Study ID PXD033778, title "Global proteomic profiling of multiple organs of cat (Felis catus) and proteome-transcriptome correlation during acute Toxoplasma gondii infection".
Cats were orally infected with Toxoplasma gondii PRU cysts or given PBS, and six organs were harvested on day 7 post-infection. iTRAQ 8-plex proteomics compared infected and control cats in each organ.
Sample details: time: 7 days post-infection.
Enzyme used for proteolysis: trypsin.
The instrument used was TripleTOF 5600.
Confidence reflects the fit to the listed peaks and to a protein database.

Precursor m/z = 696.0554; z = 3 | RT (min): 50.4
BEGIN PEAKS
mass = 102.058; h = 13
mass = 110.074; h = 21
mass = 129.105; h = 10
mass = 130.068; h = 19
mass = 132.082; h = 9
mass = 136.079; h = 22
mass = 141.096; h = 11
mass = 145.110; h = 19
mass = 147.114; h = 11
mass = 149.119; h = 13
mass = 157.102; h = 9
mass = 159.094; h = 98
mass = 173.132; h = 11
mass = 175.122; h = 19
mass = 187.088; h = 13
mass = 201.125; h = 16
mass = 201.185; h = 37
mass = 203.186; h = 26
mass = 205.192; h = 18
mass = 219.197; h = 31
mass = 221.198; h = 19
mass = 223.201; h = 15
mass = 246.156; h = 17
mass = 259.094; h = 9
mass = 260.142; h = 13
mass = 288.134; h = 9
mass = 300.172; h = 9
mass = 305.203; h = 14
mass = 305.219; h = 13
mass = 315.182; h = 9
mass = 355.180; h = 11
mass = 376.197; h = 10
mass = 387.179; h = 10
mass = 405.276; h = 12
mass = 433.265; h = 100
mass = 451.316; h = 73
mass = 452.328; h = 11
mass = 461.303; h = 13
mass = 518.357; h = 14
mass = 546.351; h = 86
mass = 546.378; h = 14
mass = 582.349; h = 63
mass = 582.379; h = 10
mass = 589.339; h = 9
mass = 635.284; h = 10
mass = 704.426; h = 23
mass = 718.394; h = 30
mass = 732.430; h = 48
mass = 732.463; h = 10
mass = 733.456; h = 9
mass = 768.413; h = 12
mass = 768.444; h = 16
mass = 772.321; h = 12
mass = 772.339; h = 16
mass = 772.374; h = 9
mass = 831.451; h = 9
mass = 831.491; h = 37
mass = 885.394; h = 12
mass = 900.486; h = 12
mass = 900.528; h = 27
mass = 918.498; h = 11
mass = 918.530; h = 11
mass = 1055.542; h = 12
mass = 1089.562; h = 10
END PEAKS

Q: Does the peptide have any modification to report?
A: Yes. Modification(s): an iTRAQ 8-plex tag on the N-terminus and an iTRAQ 8-plex tag on K12.

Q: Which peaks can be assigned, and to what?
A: int(TW) at 288.134, a1 at 405.276, b1 at 433.265, y1 at 451.316, a2 at 518.357, b2 at 546.351, y2 at 582.349, a3 at 704.426, b3 at 732.430, b4 at 831.491, b5-H2O at 900.528, b5 at 918.530, y6 at 1055.542

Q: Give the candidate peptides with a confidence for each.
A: [+304.2054]-QLWVSLGETWMK[+304.2054]
Posterior probability: 99%